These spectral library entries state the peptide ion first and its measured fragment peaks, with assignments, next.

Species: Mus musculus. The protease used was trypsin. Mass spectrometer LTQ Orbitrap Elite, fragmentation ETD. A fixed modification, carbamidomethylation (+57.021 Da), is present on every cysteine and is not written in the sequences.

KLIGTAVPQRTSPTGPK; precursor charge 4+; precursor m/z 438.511
146.129;11.23 (c1)
159.101;4.24
159.124;4.14
173.453;8.30
173.471;3.65
259.213;30.40 (c2)
285.169;61.18 (z3)
301.188;3.98 (y3)
345.182;2.62
372.298;22.08 (c3)
386.217;24.60 (z4)
414.229;22.27 (z8^2+)
422.236;2.89
429.320;47.19 (c4)
434.010;2.95
463.297;19.11 (c9^2+)
478.259;16.70 (z9^2+)
530.369;50.69 (c5)
534.795;48.54
541.347;55.80 (c10^2+)
586.333;3.73
591.872;72.29 (c11^2+)
601.405;100.00 (c6)
601.520;2.75
611.839;52.12 (z12^2+)
657.847;2.55
662.362;37.12 (z13^2+)
669.337;4.25
670.345;13.32
671.351;52.53 (z7)
683.449;4.87
683.916;28.65 (c13^2+)
690.876;16.39 (z14^2+)
712.933;2.86
734.438;67.12 (c14^2+)
747.416;23.85 (z15^2+)
755.422;2.91
785.438;2.65
790.478;3.00
797.531;19.55 (c8)
799.402;2.85
803.965;15.88 (z16^2+)
811.471;13.23 (c16^2+)
811.985;8.00
812.455;5.72
813.409;3.05
827.455;23.04 (z8)
828.460;27.43 (z8+1)
846.998;14.90
925.586;46.53 (c9)
955.509;5.28 (z9)
956.513;11.14 (z9+1)
1065.663;3.89
1069.584;14.23
1081.689;5.92 (c10)
1082.703;14.13
1151.634;4.57 (z11)
1152.641;45.97 (z11+1)
1166.726;3.82
1167.706;2.83
1182.736;6.37 (c11)
1183.743;14.89
1222.658;3.99
1223.677;23.00 (z12+1)
1323.733;4.83
1324.737;15.59
1367.820;5.53
1381.718;8.55
1382.742;4.30
1467.850;4.99
1468.869;16.77
1494.828;10.67 (z15+1)
1495.850;7.92
1607.932;7.20
1608.909;6.12
1693.982;6.18
Estimated probability: 99%

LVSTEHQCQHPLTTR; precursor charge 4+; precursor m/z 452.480
148.928;11.34
159.101;81.73 (z1)
173.453;26.68
173.471;10.94
220.093;15.97
230.187;21.66 (c2)
259.153;29.00
260.148;12.06 (z2)
287.196;16.85
315.206;11.74
317.219;15.43 (c3)
344.217;14.30
357.154;17.14
418.268;70.77 (c4)
418.731;17.79 (z7^2+)
457.238;13.12
458.199;70.69
469.291;43.68
495.210;13.58
517.216;98.05
519.711;17.00
530.275;16.54
532.251;13.22
547.313;42.86 (c5)
559.601;17.08
560.260;13.20
562.771;30.33 (z9^2+)
613.336;25.14
614.308;21.66
627.264;18.35
629.363;11.61
631.305;28.81 (z10^2+)
668.797;16.91
669.287;33.86
669.818;18.62
670.333;17.74
670.764;35.11
671.281;20.55
676.317;62.53
677.806;17.31
678.359;10.85
679.366;12.46
679.871;16.40
684.365;34.09 (c6)
695.829;52.11 (z11^2+)
696.327;56.28 (z11^2+ isotope)
708.393;12.30 (z6)
715.348;24.94
726.841;25.45
731.845;13.22
746.357;25.62 (z12^2+)
759.380;11.58
759.865;17.05
760.366;18.79
774.885;12.61 (c13^2+)
775.848;23.24
776.414;61.87
789.871;15.06 (z13^2+)
790.370;23.71 (z13^2+ isotope)
795.378;24.08
795.877;35.97
798.375;24.32
812.424;51.29 (c7)
817.864;13.49
824.423;19.42
825.413;78.38 (c14^2+)
825.911;100.00 (c14^2+ isotope)
837.910;17.11
838.417;33.78
838.905;24.45
839.875;70.69
867.429;15.94
874.434;19.90
874.934;39.34
907.488;18.26
972.462;17.27 (c8)
973.452;14.34
1034.438;15.58
1100.513;13.12 (c9)
1125.558;11.63 (z9+1)
1196.521;20.61
1262.596;12.00
1263.613;12.21
1334.621;10.80 (c11)
1338.586;13.41
1340.527;11.09
1352.634;27.24
1391.659;22.13 (z11+1)
1392.644;18.31
1591.762;13.36
1650.824;11.27
1651.809;18.58
1678.771;12.94
1679.738;16.73
Estimated probability: 99%

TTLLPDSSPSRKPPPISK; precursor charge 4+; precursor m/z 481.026
131.094;5.72 (z1)
147.113;4.03 (y1)
159.100;5.90
173.464;4.29
218.127;57.31 (z2)
220.130;17.59 (c2)
234.145;5.80 (y2)
268.153;3.98
331.211;24.00 (z3)
333.214;44.28 (c3)
375.736;9.39 (z7^2+)
444.280;4.06 (y4)
453.787;36.64 (z8^2+)
461.796;7.06
497.303;7.06 (z9^2+)
543.352;11.34 (c5)
548.285;3.08
548.792;3.13
567.301;3.76
568.662;4.93
574.006;3.95
586.819;9.65 (c11^2+)
589.346;53.93 (z11^2+)
602.012;3.41 (z17^3+)
602.346;5.22 (z17^3+ isotope)
621.360;2.92
658.377;56.80 (c6)
679.322;5.36
690.372;11.84 (z13^2+)
725.904;2.95
743.839;3.48
745.411;53.58 (c7)
750.469;15.03 (z7)
795.443;35.51 (z15^2+)
795.947;42.34 (z15^2+ isotope)
796.446;61.54 (c15^2+)
828.896;3.30
829.381;3.47
830.980;6.72
833.877;3.35
851.988;18.65 (z16^2+)
852.487;27.95 (z16^2+ isotope)
852.987;100.00 (c16^2+)
860.497;3.37
874.498;3.88
874.993;7.59
881.974;3.74
883.919;3.64
896.504;47.98 (c17^2+)
902.508;3.24 (z17^2+)
903.006;5.87 (z17^2+ isotope)
906.565;4.09 (z8)
907.581;15.31 (z8+1)
929.492;8.73 (c9)
931.516;4.46
932.027;7.18
994.606;5.26 (z9+1)
1016.530;34.43 (c10)
1160.676;4.13
1172.631;9.61 (c11)
1173.642;11.26 (c11 isotope)
1178.696;15.35 (z11+1)
1265.726;17.31 (z12+1)
1267.720;6.87
1380.743;4.92 (z13+1)
1589.883;3.46 (z15)
1590.891;14.06 (z15+1)
1591.891;18.37 (c15)
1699.668;3.07
1703.979;6.81 (z16+1)
1704.980;14.13 (c16)
1705.980;22.49 (c16 isotope)
1792.995;8.02
1794.020;10.55
1794.998;5.48
1795.966;3.00
1806.013;2.93
1864.033;3.29
Estimated probability: 99%

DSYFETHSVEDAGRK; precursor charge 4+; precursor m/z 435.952
131.094;4.78 (z1)
173.453;17.67
173.471;8.10
203.067;11.32
220.093;73.16 (c2)
243.650;16.48
265.644;24.42 (z5^2+)
287.196;94.08 (z2)
330.165;25.86 (z6^2+)
339.144;7.93
344.216;11.57 (z3)
379.699;11.95 (z7^2+)
383.157;47.26 (c3)
415.255;54.97 (z4)
423.216;28.82 (z8^2+)
431.225;87.82
486.212;14.39
486.296;5.24
491.745;29.57 (z9^2+)
499.755;19.04
508.241;7.00 (z13^3+)
513.589;5.03
530.218;16.35
530.283;22.68 (z5)
531.300;22.30
537.252;5.68 (z14^3+)
537.584;7.89 (z14^3+ isotope)
542.263;28.13 (z10^2+)
542.750;12.69
550.279;11.42
561.264;21.03
606.777;44.13
614.803;19.74
642.772;4.69
659.324;12.20 (z6)
660.341;11.79
664.276;57.25 (c11^2+)
680.326;51.54 (z12^2+)
688.337;11.30
698.290;12.98
699.786;11.25
700.292;11.97
728.307;87.99 (c13^2+)
760.313;21.82 (c6)
761.857;92.80 (z13^2+)
762.359;100.00 (z13^2+ isotope)
763.352;15.01
769.867;5.46
770.368;7.28
784.353;4.88
785.352;4.97
805.382;5.71 (z14^2+)
805.878;16.80
806.361;68.48 (c14^2+)
840.400;4.82
840.900;7.13
841.390;6.30
841.884;38.66
897.374;24.34 (c7)
983.481;12.56
984.419;12.11
1083.486;24.74 (c9)
1168.516;5.53
1212.517;38.40 (c10)
1213.538;35.08
1327.543;6.95 (c11)
1328.546;15.22
1360.654;16.61 (z12+1)
1361.641;14.37
1439.592;7.69
1455.608;17.88 (c13)
1456.607;28.75 (c13 isotope)
1523.723;39.24 (z13+1)
1595.711;5.60
1611.729;4.77
1612.704;16.20
1682.806;5.35
1683.753;11.84
Estimated probability: 99%